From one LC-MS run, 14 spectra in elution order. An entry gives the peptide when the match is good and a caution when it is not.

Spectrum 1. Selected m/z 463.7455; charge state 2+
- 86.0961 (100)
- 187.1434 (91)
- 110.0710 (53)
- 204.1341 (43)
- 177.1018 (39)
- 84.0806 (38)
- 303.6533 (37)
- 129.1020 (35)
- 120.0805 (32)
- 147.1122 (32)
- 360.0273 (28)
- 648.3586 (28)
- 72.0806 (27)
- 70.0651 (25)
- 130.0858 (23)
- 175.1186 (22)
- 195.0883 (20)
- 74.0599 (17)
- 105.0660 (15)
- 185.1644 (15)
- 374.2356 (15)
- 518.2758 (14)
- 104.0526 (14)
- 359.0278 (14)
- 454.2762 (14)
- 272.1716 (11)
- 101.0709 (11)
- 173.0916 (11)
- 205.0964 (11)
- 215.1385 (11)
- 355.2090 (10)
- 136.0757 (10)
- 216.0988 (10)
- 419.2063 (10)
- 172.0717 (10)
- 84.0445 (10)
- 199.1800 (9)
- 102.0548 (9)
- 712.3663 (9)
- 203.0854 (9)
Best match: TLGHVM[Oxidation]PR
Match confidence: secure, 99%
Matched intensity: 50%
Bonds covered: 5 of 7
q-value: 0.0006
Taxon: Homo sapiens
Measured neutral mass: 925.476 Da
Interpreted peaks:
175.1186  y1 +R
272.1716  y2 +P
419.2063  y3 +M[Oxidation]
518.2758  y4 +V
215.1385  b2 +TL
355.2090  y3-CH4SO
454.2762  y4-CH4SO
648.3586  y6-CH4SO
74.0599  a1
187.1434  a2
195.0883  internal GH
70.0651  immonium P
72.0806  immonium V
86.0961  immonium L/I
104.0526  immonium M
110.0710  immonium H

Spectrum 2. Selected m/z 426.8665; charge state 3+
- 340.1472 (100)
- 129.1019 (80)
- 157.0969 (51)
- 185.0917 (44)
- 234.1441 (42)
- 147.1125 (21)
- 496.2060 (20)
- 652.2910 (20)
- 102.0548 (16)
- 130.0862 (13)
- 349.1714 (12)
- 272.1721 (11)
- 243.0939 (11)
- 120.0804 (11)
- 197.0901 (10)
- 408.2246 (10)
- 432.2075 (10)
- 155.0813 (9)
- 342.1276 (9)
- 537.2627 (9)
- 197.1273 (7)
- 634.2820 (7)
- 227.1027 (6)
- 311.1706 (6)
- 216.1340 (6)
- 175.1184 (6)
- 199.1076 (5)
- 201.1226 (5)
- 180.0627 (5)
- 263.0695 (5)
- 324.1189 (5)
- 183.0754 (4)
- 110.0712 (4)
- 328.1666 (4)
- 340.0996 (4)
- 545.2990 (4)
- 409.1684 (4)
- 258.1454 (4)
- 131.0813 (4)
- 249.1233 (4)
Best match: EAKPEDLM[Oxidation]DSK
Match confidence: favoured, 70%
Also possible: EAKPDELM[Oxidation]DSK, outside chance, 20%
Measured neutral mass: 1277.578 Da
Interpreted peaks for the first candidate:
147.1125  y1 +K
234.1441  y2 +S
349.1714  y3 +D
496.2060  y4 +M[Oxidation]
129.1019  y1-H2O
130.0862  y1-NH3
216.1340  y2-H2O
432.2075  y4-CH4SO
183.0754  b2-H2O
311.1706  b3-H2O
408.2246  b4-H2O
537.2627  b5-H2O
652.2910  b6-H2O
102.0548  a1
324.1189  internal PED-H2O
342.1276  internal PED

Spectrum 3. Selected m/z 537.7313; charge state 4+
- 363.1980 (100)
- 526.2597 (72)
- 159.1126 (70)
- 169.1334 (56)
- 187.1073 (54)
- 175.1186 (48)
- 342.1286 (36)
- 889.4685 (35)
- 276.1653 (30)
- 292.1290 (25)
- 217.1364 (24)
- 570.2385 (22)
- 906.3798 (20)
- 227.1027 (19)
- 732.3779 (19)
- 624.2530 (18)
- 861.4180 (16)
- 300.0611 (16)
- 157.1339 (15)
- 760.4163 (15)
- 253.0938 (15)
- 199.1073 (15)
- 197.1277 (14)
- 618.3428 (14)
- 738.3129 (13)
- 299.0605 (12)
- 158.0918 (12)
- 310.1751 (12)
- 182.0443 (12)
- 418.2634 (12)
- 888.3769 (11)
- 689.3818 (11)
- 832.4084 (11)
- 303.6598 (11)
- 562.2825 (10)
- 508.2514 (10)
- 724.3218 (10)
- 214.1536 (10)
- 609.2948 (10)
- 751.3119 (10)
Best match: LMDHGQSHPEDIDM[Oxidation]YSTR
Match confidence: probable, 90%
Matched intensity: 47%
Bonds covered: 7 of 17
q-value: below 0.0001
Taxon: Homo sapiens
Measured neutral mass: 2146.896 Da
Interpreted peaks:
175.1186  y1 +R
276.1653  y2 +T
363.1980  y3 +S
526.2597  y4 +Y
906.3798  b8
624.2530  b11++ +PED
738.3129  b13++ +ID
158.0918  y1-NH3
508.2514  y4-H2O
609.2948  y5-CH4SO
724.3218  y6-CH4SO
751.3119  b7-H2O
888.3769  b8-H2O
217.1364  a2
342.1286  internal PED
570.2385  internal PEDID
Another precursor seems to contribute: SVEAAAELSAK [z=2] - b2 187.1073, y4 418.2634, y6 618.3428, y7 689.3818, y8 760.4163

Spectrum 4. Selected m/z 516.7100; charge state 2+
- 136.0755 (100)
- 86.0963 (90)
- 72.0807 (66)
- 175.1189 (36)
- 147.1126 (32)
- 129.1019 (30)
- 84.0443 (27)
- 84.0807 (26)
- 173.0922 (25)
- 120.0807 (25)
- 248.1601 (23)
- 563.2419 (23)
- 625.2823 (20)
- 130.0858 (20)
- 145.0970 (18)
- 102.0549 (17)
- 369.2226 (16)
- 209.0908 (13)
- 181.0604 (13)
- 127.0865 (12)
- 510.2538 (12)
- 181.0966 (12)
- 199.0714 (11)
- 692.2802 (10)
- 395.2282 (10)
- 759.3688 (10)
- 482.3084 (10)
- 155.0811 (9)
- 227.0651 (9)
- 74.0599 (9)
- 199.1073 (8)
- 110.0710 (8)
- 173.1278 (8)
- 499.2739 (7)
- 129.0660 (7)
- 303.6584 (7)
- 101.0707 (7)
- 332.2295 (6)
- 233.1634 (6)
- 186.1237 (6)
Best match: EDYDDFTK
Match confidence: secure, 99%
Matched intensity: 45%
Bonds covered: 5 of 7
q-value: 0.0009
Taxon: Homo sapiens
Measured neutral mass: 1031.405 Da
Interpreted peaks:
147.1126  y1 +K
248.1601  y2 +T
395.2282  y3 +F
510.2538  y4 +D
625.2823  y5 +D
129.1019  y1-H2O
130.0858  y1-NH3
227.0651  b2-H2O
102.0549  a1
74.0599  immonium T
84.0443  immonium E-H2O
84.0807  immonium K-NH3
120.0807  immonium F
136.0755  immonium Y

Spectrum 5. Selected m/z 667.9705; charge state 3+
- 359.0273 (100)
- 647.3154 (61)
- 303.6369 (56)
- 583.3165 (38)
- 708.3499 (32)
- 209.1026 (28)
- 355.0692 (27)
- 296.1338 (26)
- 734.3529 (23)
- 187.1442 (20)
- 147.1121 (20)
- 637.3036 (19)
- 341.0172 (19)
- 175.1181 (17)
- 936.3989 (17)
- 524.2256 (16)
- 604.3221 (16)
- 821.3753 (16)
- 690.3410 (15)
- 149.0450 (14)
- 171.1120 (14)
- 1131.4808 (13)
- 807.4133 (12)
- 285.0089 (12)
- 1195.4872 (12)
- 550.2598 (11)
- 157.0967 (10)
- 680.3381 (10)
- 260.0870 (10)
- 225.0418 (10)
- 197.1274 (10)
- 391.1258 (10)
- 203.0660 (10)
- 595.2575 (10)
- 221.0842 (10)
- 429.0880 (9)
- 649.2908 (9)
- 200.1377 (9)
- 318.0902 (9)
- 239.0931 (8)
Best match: AHSPMIAVGSDDSSPNAM[Oxidation]AK
Match confidence: secure, 99%
Matched intensity: 49%
Bonds covered: 12 of 19
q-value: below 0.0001
Taxon: Homo sapiens
Measured neutral mass: 2000.890 Da
Interpreted peaks:
147.1121  y1 +K
550.2598  y5
647.3154  y6 +P
734.3529  y7 +S
821.3753  y8 +S
936.3989  y9 +D
1195.4872  y12 +GSD
209.1026  b2 +AH
296.1338  b3 +S
524.2256  b5 +PM
637.3036  b6 +I
708.3499  b7 +A
807.4133  b8 +V
200.1377  y2-H2O
583.3165  y6-CH4SO
1131.4808  y12-CH4SO
690.3410  b7-H2O
260.0870  internal GSD
318.0902  internal SDD

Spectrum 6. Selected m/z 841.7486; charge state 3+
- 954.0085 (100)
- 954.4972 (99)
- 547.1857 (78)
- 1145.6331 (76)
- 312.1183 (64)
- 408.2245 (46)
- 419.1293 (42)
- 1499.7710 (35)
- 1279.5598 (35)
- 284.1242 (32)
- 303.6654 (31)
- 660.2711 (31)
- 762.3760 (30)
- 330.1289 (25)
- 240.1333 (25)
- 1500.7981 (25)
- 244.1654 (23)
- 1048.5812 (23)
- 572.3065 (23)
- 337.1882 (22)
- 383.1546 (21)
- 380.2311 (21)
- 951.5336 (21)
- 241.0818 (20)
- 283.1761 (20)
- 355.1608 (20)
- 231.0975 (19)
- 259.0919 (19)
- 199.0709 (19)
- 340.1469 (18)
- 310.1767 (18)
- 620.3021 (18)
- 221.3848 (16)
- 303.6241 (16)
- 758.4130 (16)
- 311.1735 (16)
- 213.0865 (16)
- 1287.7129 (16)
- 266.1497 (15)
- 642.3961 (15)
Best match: EEAASEPPAAAPDAAPPPPDRPIEK
Match confidence: probable, 90%
Matched intensity: 52%
Bonds covered: 9 of 24
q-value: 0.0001
Taxon: Homo sapiens
Measured neutral mass: 2522.224 Da
Interpreted peaks:
642.3961  y5
951.5336  y8 +PPD
1048.5812  y9 +P
1145.6331  y10 +P
1287.7129  y12 +AA
1499.7710  y14 +PD
954.0085  y19++
259.0919  b2 +EE
330.1289  b3 +A
241.0818  b2-H2O
312.1183  b3-H2O
383.1546  b4-H2O
231.0975  a2
240.1333  internal PAA
266.1497  internal PPA
284.1242  internal APD
311.1735  internal PAAA
337.1882  internal PPAA
355.1608  internal AAPD
408.2245  internal PPAAA

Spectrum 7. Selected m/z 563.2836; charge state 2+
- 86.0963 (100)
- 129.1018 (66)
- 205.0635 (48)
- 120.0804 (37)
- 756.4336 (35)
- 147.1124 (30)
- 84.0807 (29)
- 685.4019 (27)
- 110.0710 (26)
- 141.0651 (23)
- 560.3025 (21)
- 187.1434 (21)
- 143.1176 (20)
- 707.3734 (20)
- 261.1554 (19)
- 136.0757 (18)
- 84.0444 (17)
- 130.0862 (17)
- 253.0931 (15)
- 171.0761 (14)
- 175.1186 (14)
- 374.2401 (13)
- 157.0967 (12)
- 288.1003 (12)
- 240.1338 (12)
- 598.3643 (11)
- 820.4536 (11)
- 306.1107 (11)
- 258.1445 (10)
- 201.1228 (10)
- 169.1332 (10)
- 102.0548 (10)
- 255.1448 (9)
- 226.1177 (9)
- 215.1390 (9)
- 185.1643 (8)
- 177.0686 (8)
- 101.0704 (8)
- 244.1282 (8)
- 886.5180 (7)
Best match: M[Oxidation]GTLFGELNK
Match confidence: secure, 99%
Matched intensity: 66%
Bonds covered: 7 of 9
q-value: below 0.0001
Taxon: Homo sapiens
Measured neutral mass: 1124.553 Da
Interpreted peaks:
147.1124  y1 +K
261.1554  y2 +N
374.2401  y3 +L
560.3025  y5 +GE
707.3734  y6 +F
820.4536  y7 +L
205.0635  b2 +M[Oxidation]G
306.1107  b3 +T
129.1018  y1-H2O
130.0862  y1-NH3
244.1282  y2-NH3
141.0651  b2-CH4SO
288.1003  b3-H2O
177.0686  a2
187.1434  internal TL-CO
215.1390  internal TL
84.0444  immonium E-H2O
84.0807  immonium K-NH3
86.0963  immonium L/I
102.0548  immonium E
120.0804  immonium F

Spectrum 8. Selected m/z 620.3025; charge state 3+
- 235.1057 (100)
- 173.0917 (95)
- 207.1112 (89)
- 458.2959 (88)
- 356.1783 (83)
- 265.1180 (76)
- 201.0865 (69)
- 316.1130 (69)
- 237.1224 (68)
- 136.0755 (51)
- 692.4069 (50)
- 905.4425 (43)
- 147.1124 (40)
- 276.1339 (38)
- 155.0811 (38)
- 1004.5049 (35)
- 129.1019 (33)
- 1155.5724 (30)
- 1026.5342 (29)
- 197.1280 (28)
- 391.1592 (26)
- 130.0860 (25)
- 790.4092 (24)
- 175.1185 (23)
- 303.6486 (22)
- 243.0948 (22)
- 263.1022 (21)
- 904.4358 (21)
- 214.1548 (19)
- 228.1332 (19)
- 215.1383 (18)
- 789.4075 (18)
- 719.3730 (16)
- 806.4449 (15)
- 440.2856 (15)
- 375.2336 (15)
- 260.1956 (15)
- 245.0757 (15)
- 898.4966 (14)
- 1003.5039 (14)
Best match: AEDFQIEGYNPHPTIK
Match confidence: secure, 99%
Matched intensity: 43%
Bonds covered: 9 of 15
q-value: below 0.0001
Taxon: Homo sapiens
Measured neutral mass: 1857.886 Da
Interpreted peaks:
147.1124  y1 +K
260.1956  y2 +I
458.2959  y4 +PT
692.4069  y6 +PH
806.4449  y7 +N
1026.5342  y9 +GY
1155.5724  y10 +E
201.0865  b2 +AE
316.1130  b3 +D
129.1019  y1-H2O
130.0860  y1-NH3
440.2856  y4-H2O
173.0917  a2
391.1592  internal DFQ
136.0755  immonium Y

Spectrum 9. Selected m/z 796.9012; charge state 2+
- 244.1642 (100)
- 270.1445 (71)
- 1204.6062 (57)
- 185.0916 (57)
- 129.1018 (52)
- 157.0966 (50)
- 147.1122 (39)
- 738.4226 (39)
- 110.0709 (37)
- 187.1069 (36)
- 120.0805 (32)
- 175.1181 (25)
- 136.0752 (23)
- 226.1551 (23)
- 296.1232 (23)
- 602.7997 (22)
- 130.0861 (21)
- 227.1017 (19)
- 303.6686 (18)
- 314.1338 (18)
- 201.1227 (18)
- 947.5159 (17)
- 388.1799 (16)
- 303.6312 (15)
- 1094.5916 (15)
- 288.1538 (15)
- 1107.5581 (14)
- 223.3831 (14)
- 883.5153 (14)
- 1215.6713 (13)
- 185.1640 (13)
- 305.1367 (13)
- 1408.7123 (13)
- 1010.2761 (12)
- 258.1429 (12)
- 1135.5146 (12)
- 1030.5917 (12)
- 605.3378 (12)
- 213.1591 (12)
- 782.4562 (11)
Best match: SPEGQFTQLM[Oxidation]TLPK
Match confidence: secure, 99%
Matched intensity: 49%
Bonds covered: 8 of 13
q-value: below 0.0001
Taxon: Homo sapiens
Measured neutral mass: 1591.788 Da
Interpreted peaks:
147.1122  y1 +K
244.1642  y2 +P
605.3378  y5 +M[Oxidation]TL
947.5159  y8 +TQL
1094.5916  y9 +F
1408.7123  y12 +EGQ
185.0916  b2 +SP
314.1338  b3 +E
1135.5146  b10
129.1018  y1-H2O
130.0861  y1-NH3
226.1551  y2-H2O
1030.5917  y9-CH4SO
1215.6713  y11-CH4SO
296.1232  b3-H2O
157.0966  a2
120.0805  immonium F

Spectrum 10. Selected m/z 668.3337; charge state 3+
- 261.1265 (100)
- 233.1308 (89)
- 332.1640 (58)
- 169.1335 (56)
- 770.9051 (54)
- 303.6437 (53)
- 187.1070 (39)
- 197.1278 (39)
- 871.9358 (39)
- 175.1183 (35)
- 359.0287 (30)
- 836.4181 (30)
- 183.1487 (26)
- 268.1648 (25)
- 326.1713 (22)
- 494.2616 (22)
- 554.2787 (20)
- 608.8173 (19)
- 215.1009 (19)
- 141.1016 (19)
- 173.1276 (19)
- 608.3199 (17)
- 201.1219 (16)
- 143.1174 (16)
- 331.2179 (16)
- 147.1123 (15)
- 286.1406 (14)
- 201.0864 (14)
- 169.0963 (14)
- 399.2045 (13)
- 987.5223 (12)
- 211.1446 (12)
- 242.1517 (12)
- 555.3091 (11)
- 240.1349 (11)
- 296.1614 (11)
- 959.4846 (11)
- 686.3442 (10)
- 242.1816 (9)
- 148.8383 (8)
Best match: M[Oxidation]LAMPIDLDTLSPEERR
Match confidence: probable, 90%
Matched intensity: 65%
Bonds covered: 7 of 16
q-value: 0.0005
Taxon: Homo sapiens
Measured neutral mass: 2001.979 Da
Interpreted peaks:
175.1183  y1 +R
331.2179  y2 +R
987.5223  y8
494.2616  y8++
608.3199  y10++ +LD
770.9051  y13++ +PID
836.4181  y14++ +M
871.9358  y15++ +A
261.1265  b2 +M[Oxidation]L
332.1640  b3 +A
197.1278  b2-CH4SO
268.1648  b3-CH4SO
399.2045  b4-CH4SO
233.1308  a2
173.1276  internal LS-CO
183.1487  internal PI-CO
201.1219  internal LS
211.1446  internal PI
326.1713  internal PID
554.2787  internal PIDLD
608.8173  y10++ isotope

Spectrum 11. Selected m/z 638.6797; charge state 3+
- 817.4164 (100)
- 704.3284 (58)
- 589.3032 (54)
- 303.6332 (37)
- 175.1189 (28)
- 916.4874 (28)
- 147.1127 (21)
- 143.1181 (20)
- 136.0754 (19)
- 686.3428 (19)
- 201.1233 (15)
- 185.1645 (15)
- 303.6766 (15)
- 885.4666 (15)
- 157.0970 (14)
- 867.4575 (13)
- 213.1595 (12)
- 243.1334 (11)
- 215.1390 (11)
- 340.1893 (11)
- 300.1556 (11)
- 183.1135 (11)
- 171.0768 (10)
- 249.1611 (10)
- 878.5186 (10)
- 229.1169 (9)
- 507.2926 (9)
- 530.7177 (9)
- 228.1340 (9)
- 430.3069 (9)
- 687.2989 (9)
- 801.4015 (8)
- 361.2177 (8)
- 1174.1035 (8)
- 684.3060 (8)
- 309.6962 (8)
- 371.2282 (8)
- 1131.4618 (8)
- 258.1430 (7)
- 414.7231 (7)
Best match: VGATLTGVGELVLDNNSVR
Match confidence: secure, 99%
Matched intensity: 63%
Bonds covered: 9 of 18
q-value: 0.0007
Taxon: Homo sapiens
Measured neutral mass: 1913.017 Da
Interpreted peaks:
175.1189  y1 +R
361.2177  y3 +SV
589.3032  y5 +NN
704.3284  y6 +D
817.4164  y7 +L
916.4874  y8 +V
157.0970  b2 +VG
228.1340  b3 +A
885.4666  b10
687.2989  y6-NH3
867.4575  b10-H2O
185.1645  internal LV-CO
201.1233  internal LD-CO
213.1595  internal LV
215.1390  internal TL
229.1169  internal LD
243.1334  internal EL
258.1430  internal TGV
300.1556  internal GEL
371.2282  internal LTGV

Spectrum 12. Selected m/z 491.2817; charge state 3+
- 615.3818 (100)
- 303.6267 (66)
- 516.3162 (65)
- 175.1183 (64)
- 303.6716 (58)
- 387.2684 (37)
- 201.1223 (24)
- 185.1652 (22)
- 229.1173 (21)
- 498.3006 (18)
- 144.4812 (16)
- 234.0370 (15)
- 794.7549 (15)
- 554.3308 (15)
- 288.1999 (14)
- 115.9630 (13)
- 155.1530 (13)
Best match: LSTDVDLIVEVLR
Match confidence: secure, 99%
Matched intensity: 60%
Bonds covered: 6 of 12
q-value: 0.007
Taxon: Homo sapiens
Measured neutral mass: 1470.823 Da
Interpreted peaks:
175.1183  y1 +R
288.1999  y2 +L
387.2684  y3 +V
516.3162  y4 +E
615.3818  y5 +V
201.1223  b2 +LS
498.3006  y4-H2O
229.1173  internal DL

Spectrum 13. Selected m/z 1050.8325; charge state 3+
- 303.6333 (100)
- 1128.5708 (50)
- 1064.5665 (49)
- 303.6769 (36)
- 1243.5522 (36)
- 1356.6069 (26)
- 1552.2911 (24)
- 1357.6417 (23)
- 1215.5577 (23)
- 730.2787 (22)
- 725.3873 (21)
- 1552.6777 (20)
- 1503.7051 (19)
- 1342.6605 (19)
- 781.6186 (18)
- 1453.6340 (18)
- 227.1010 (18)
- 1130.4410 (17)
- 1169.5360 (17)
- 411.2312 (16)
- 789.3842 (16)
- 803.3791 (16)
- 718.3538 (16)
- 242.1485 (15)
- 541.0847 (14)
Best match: [Gln->pyro-Glu]-QRDSEMGQQSLLFQIDYPEIAEGIM[Oxidation]PR
Match confidence: probable, 90%
Matched intensity: 48%
Bonds covered: 8 of 26
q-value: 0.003
Taxon: Homo sapiens
Measured neutral mass: 3149.476 Da
Interpreted peaks:
718.3538  y6
789.3842  y7 +A
1128.5708  y10 +PEI
730.2787  b6
1130.4410  b10
1243.5522  b11 +L
1356.6069  b12 +L
1503.7051  b13 +F
725.3873  y7-CH4SO
1064.5665  y10-CH4SO
1342.6605  y12-CH4SO
1357.6417  b24-H2O++

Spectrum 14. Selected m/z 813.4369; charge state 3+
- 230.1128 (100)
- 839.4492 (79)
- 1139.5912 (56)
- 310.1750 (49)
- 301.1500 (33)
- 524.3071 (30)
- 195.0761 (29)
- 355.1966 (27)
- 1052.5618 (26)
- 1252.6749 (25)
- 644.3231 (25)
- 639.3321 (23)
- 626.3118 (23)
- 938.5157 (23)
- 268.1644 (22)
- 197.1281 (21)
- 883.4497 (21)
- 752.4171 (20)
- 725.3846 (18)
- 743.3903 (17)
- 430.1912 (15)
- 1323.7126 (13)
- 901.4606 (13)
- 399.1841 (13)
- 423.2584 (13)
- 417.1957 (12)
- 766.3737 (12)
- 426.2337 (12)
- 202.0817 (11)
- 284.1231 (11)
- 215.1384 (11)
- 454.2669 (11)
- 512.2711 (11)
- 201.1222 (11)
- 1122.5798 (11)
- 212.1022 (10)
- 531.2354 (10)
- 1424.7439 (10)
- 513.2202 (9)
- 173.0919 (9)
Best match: TQAETIVSALTALSNVSLDTIYK
Match confidence: secure, 99%
Matched intensity: 81%
Bonds covered: 18 of 22
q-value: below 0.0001
Taxon: Homo sapiens
Measured neutral mass: 2437.289 Da
Interpreted peaks:
310.1750  y2 +YK
423.2584  y3 +I
524.3071  y4 +T
639.3321  y5 +D
752.4171  y6 +L
839.4492  y7 +S
938.5157  y8 +V
1052.5618  y9 +N
1139.5912  y10 +S
1252.6749  y11 +L
1323.7126  y12 +A
230.1128  b2 +TQ
301.1500  b3 +A
430.1912  b4 +E
531.2354  b5 +T
644.3231  b6 +I
743.3903  b7 +V
901.4606  b9 +SA
212.1022  b2-H2O
284.1231  b3-NH3
626.3118  b6-H2O
725.3846  b7-H2O
883.4497  b9-H2O
173.0919  internal TA
197.1281  internal TI-H2O
201.1222  internal LS
202.0817  internal SN
215.1384  internal TI
417.1957  internal SLDT

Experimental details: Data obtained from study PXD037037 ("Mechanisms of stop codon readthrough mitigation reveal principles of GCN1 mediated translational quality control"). Organisms in this study: Caenorhabditis elegans and Homo sapiens. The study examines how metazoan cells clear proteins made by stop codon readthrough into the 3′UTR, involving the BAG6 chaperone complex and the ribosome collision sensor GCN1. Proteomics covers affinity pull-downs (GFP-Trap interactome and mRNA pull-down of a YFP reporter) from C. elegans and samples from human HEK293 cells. The peptides result from digestion with trypsin. The mass spectrometer used was Q Exactive HF, with HCD as the fragmentation method.